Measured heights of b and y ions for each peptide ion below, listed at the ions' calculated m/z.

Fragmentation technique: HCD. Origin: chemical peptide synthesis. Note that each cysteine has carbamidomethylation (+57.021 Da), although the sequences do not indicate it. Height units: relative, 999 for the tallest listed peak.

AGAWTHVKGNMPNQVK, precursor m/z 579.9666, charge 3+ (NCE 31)
129.066 440 b2
147.113 230 y1
200.103 200 b3
246.181 110 y2
293.171 150 y5++
374.240 40 y3
386.182 110 b4
487.230 70 b5
488.283 60 y4
508.271 260 y9++
511.762 60 b10++
557.805 180 y10++
577.282 130 b11++
585.336 999 y5
624.289 70 b6
626.335 659 y11++
676.859 959 y12++
682.830 100 b13++
716.376 160 y6
723.357 130 b7
746.859 130 b14++
769.898 709 y13++
796.394 80 b15++
805.417 390 y14++
830.419 60 y7
833.928 559 y15++
887.440 380 y8
1015.535 310 y9
1022.517 40 b10
1114.604 130 y10
1153.557 20 b11
1251.663 20 y11

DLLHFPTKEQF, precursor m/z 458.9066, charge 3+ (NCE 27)
166.086 829 y1
229.118 340 b2
240.134 20 b4++
294.145 60 y2
375.195 120 y6++
423.187 30 y3
448.729 40 y7++
479.261 210 b4
517.259 350 y8++
541.287 40 b9++
551.282 160 y4
573.801 999 y9++
605.317 110 b10++
626.330 160 b5
630.343 50 y10++
652.330 130 y5
749.383 609 y6
824.430 30 b7
896.451 519 y7

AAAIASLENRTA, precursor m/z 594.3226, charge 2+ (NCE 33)
143.081 250 b2
191.103 30 y2
214.119 679 b3
327.203 170 b4
347.204 30 y3
398.240 40 b5
461.247 160 y4
485.272 20 b6
590.289 240 y5
703.373 170 y6
790.405 649 y7
861.442 999 y8
974.527 140 y9
997.543 10 b10
1045.564 90 y10

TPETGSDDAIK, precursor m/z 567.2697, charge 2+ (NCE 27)
147.113 120 y1
199.108 200 b2
260.197 30 y2
328.150 110 b3
331.234 60 y3
429.198 60 b4
446.261 40 y4
468.219 20 y9++
516.746 999 y10++
561.288 30 y5
648.320 40 y6
688.278 20 b7
705.341 260 y7
803.305 40 b8
806.389 350 y8
874.342 50 b9
935.432 300 y9
987.427 30 b10
1032.484 40 y10

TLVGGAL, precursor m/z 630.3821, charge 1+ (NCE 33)
132.102 80 y1
203.139 140 y2
215.139 999 b2
260.160 80 y3
314.207 120 b3
317.182 150 y4
371.229 90 b4
416.250 250 y5
428.250 70 b5
499.287 80 b6
529.334 20 y6

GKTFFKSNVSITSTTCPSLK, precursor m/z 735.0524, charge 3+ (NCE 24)
147.113 61 y1
186.124 348 b2
287.171 45 b3
403.707 45 y7++
434.240 61 b4
444.282 151 y4
447.223 15 y8++
497.747 106 y9++
505.277 136 b9++
548.793 242 b10++
554.289 30 y10++
581.308 91 b5
604.312 136 y5
605.335 394 b11++
655.859 303 b12++
699.375 91 b13++
705.360 288 y6
709.403 30 b6
749.899 61 b14++
796.435 30 b7
800.422 61 b15++
806.408 379 y7
811.925 45 y15++
880.438 30 b16++
885.459 61 y16++
893.440 666 y8
910.478 30 b8
958.993 106 y17++
994.487 999 y9
1009.517 439 y18++
1096.579 136 b10
1107.571 182 y10
1194.604 182 y11
1209.663 136 b11
1310.710 15 b12

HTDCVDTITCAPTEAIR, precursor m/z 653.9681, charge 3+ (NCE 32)
175.119 120 y1
239.114 70 b2
288.203 20 y2
307.124 30 b5++
343.695 200 y6++
354.141 40 b3
359.240 90 y3
364.637 30 b6++
379.214 30 y7++
415.161 140 b7++
459.229 10 y8++
471.703 30 b8++
488.283 60 y4
509.753 20 y9++
514.171 100 b4
522.227 140 b9++
589.330 120 y5
613.240 120 b5
686.383 999 y6
728.267 210 b6
757.420 340 y7
801.332 20 b14++
829.315 330 b7
917.451 320 y8
942.399 100 b8
1018.499 330 y9
1043.446 30 b9
1131.583 10 y10
1203.477 20 b10
1274.514 20 b11

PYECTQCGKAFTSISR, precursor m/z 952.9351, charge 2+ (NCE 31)
175.119 240 y1
261.123 599 b2
262.151 320 y2
390.166 639 b3
462.267 300 y4
550.197 230 b4
563.315 410 y5
651.244 120 b5
678.340 170 y12++
710.383 609 y6
758.356 709 y13++
781.420 839 y7
822.877 719 y14++
904.409 559 y15++
909.515 200 y8
966.537 899 y9
1126.567 999 y10
1254.626 609 y11
1355.674 669 y12
1515.704 509 y13
1644.747 320 y14

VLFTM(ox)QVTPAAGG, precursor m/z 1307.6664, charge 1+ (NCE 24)
372.188 100 y5
473.235 150 y6
572.304 10 y7
608.311 60 b5
700.362 70 y8
736.370 290 b6
835.438 659 b7
847.398 50 y9
936.486 999 b8
948.445 50 y10
1033.539 30 b9
1095.514 50 y11
1104.576 240 b10
1175.613 450 b11
1232.634 110 b12